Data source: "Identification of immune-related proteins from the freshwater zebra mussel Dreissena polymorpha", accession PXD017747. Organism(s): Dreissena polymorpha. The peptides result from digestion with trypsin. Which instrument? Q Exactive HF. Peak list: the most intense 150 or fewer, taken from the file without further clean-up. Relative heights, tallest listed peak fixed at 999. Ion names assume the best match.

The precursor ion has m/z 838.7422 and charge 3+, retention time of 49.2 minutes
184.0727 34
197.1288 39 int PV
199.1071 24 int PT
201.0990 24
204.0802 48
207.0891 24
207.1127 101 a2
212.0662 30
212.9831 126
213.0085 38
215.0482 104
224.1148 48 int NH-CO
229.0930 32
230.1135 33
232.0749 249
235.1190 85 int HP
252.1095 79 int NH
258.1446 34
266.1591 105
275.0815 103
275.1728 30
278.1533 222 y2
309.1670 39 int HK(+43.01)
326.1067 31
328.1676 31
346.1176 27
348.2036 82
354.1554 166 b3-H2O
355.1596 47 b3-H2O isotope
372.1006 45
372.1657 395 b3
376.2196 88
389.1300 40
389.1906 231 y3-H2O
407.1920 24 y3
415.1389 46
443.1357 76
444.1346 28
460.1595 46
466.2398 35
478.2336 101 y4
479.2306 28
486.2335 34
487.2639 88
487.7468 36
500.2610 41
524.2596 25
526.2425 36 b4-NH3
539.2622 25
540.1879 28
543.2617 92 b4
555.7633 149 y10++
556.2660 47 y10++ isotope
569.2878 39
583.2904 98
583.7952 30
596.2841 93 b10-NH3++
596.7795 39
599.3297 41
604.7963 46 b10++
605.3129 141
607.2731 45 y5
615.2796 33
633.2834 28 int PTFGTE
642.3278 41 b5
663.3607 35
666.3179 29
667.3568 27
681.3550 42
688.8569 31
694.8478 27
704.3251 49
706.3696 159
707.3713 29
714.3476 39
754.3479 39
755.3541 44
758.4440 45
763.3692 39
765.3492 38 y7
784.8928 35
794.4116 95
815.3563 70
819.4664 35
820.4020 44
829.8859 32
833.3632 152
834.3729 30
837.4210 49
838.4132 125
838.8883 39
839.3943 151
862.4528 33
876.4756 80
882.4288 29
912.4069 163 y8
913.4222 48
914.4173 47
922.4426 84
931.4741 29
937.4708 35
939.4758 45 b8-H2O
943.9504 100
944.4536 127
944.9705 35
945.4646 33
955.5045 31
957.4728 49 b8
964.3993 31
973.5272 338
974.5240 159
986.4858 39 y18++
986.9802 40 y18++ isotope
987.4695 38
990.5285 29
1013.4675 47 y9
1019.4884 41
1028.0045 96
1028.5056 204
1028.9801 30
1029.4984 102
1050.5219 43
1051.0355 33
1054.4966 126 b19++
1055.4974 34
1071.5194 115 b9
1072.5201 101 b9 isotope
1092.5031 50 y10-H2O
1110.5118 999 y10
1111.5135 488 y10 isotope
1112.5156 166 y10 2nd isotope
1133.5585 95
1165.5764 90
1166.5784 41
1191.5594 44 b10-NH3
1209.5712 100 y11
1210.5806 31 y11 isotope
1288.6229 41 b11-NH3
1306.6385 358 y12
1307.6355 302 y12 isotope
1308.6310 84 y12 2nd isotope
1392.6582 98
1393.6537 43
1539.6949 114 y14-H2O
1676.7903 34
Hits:
- AYHK(+43.01)VDSINHPVPTFGTEAEMK	85%
Modified residues: carbamylation on K4; Chemical formula: C111H168N30O35S; Calculated monoisotopic mass: 2513.2009 Da; Precursor mass error: +1.5 ppm; Bonds covered: 15 of 21; Neutral mass: 2513.205 Da; Residues whose order the peaks leave open: A1-H3, D6-I8, G16-T17, M21-K22